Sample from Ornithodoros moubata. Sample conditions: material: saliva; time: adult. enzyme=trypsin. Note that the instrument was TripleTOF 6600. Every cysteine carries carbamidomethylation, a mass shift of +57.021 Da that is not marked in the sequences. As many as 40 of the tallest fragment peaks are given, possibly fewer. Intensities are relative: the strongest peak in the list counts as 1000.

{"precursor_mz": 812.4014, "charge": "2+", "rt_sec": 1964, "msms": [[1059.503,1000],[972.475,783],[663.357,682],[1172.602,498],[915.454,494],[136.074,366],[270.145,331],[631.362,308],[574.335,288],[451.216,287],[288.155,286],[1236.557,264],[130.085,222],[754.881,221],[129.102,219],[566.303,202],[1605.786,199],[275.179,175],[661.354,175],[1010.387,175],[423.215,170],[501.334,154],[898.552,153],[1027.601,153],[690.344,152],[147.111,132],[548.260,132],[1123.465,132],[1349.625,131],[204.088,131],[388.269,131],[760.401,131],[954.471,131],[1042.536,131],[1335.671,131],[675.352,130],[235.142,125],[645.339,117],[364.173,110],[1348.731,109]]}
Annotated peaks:
147.11  y1 +K
501.33  y5
898.55  y8 +HFL
1027.60  y9 +E
631.36  y11^2 +PH
1348.73  y12 +S
754.88  y13^2 +C
1010.39  b8
1123.47  b9 +L
1236.56  b10 +I
1349.63  b11 +L
129.10  y1-H2O
130.09  y1-NH3
Rank 1: DCSPHEHFLILGAK
Probability: 0.99
Modified residues: only the fixed ones | Elemental formula: C72H110N20O21S | Bonds covered: 10 of 13 | Organism: Ornithodoros moubata | Neutral mass: 1622.788 Da | Order not fixed by the main ion series: P4-H5, H7-F8, G12-A13